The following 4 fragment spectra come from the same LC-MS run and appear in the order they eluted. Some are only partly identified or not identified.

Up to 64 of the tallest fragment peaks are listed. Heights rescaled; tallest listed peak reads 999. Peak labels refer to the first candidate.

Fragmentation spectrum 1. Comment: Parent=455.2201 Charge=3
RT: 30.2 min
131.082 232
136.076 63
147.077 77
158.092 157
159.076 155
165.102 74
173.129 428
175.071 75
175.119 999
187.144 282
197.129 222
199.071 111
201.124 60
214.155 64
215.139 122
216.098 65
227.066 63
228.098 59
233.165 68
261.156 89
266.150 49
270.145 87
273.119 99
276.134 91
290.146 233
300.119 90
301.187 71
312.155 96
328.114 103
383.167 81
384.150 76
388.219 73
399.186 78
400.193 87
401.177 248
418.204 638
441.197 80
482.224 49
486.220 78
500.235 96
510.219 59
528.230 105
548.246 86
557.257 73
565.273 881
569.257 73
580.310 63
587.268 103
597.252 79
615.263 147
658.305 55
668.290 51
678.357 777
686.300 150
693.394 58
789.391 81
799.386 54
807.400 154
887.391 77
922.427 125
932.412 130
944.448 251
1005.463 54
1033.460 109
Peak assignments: none
Top candidate: unknown

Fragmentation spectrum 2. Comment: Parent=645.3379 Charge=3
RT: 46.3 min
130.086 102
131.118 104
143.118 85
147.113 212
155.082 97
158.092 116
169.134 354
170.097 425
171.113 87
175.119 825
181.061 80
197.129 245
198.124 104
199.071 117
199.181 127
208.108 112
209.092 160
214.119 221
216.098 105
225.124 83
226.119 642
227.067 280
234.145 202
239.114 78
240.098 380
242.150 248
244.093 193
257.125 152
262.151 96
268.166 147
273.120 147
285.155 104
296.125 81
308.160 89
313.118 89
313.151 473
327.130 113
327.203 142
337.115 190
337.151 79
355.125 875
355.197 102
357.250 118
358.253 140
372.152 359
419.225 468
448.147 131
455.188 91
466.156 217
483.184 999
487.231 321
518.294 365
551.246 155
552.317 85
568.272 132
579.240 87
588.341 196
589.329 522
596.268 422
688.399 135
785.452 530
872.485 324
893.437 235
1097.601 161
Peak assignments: none
Top candidate: none found

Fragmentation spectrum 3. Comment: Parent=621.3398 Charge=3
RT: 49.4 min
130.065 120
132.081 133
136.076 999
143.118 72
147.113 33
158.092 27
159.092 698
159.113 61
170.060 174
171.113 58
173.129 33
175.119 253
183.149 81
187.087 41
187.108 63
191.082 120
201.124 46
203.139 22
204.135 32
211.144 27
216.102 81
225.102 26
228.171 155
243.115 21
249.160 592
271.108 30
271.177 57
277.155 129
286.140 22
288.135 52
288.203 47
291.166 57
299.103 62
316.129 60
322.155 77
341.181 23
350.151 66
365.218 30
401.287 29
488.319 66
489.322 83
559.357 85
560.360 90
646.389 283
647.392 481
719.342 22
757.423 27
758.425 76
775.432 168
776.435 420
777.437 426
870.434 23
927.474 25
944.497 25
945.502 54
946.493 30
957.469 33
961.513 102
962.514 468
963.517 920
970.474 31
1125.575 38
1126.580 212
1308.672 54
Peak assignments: none
Top candidate: no reliable match

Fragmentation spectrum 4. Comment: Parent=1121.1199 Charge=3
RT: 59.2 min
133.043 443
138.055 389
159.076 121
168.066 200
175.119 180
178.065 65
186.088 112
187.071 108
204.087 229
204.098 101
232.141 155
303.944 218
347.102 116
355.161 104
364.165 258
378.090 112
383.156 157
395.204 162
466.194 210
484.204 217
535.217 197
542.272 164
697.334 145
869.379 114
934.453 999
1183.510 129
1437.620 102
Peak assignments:
175.119: y1 +R
232.141: y2 +G
395.204: y3 +Y
542.272: y4 +F
934.453: y8
1437.620: y12
187.071: b2 +DA
347.102: b3 +C(+57.02)
159.076: a2
378.090: internal C(+57.02)GC(+57.02)
133.043: Imm-C(cam)
Top candidate: DAC(+57.02)GC(+57.02)C(+57.02)WEC(+57.02)ANLEGQLC(+57.02)DLDPSAHFYGR, probability 0.90
Modifications: carbamidomethylation on C3, carbamidomethylation on C5, carbamidomethylation on C6, carbamidomethylation on C9 and carbamidomethylation on C17
Bond coverage: 8 of 27
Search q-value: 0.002
Residues the ladder does not order: D1-A2, G4-L16, C17-D20, P21-H24

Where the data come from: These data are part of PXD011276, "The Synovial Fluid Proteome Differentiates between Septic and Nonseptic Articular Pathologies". Origin (species): Equus caballus. The study profiles the equine synovial fluid proteome to find protein markers that separate septic from non-septic joint disease, and osteoarthritis from osteochondrosis. Synovial fluid from clinically diagnosed horses and from healthy abattoir joints was compared by label-free quantitative proteomics. The runs here cover the healthy, osteoarthritis and osteochondrosis groups. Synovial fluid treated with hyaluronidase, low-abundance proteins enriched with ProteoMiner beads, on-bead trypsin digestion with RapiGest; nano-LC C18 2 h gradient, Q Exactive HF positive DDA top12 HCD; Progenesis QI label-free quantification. Recorded for this sample: material: synovial fluid; health: osteochondrosis; extract: ProteoMiner low-abundance protein enrichment, on-bead tryptic digest. Digestion of the proteins employed trypsin.